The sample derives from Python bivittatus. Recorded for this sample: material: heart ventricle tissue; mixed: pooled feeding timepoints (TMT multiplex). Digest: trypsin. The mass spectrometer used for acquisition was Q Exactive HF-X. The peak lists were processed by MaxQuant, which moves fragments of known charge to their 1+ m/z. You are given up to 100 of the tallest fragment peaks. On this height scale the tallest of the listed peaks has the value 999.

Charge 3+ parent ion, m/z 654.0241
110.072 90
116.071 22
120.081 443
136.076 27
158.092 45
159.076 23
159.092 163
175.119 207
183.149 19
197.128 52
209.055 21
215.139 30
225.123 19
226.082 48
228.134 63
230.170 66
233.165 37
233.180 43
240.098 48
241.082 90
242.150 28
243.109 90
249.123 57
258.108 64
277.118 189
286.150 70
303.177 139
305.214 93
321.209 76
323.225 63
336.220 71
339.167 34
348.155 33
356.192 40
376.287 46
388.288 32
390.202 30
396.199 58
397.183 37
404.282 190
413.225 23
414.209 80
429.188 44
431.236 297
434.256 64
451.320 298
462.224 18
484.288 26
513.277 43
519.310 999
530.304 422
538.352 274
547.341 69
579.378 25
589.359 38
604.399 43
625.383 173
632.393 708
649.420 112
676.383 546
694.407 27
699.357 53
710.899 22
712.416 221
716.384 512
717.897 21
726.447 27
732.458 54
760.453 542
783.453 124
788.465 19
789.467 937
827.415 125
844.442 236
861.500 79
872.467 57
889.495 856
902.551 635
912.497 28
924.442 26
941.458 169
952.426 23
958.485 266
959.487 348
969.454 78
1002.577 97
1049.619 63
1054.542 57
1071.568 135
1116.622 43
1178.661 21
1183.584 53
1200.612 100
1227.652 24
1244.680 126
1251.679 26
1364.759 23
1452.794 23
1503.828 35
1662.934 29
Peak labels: y1 +R 175.119, y2 +Q 303.177, y3 +Q 431.236, y4 +V 530.304, y5 +W 716.384, y6 +Q 844.442, y7 +N 958.485, y8 +I 1071.568, y9 +E 1200.612, b1 +[TMTpro]-V 404.282, b2 +D 519.310, b3 +L 632.393, b4 +Q 760.453, b5 +E 889.495, b6 +I 1002.577, b7 +N 1116.622, b8 +Q 1244.680, y1-NH3 158.092, y2-NH3 286.150, y3-H2O 413.225, y3-NH3 414.209, y4-NH3 513.277, y5-NH3 699.357, y6-NH3 827.415, y7-NH3 941.458, y8-NH3 1054.542, y9-NH3 1183.584, b5-NH3 872.467, b8-NH3 1227.652, a1 376.287, a3 604.399, a4 732.458, a5 861.500, internal-IN 228.134, internal-QE-H2O 240.098, internal-LQ 242.150, internal-NQ 243.109, internal-QE 258.108, internal-INQ 356.192, internal-NQW 429.188, imm. W 159.092, cleaved tag 305.214
Suggested sequence: [TMTpro]-VDLQEINQWVQQR
Estimated probability: 99%
PTMs: a TMTpro tag on the N-terminus
Molecular formula: C80[13C]7H139N23[15N]2O26
Error: +0.3 ppm
Cleavages seen: 12 of 12
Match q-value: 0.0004
Species: Python bivittatus
Measured neutral mass: 1959.050 Da
Order not shown by the fragments: none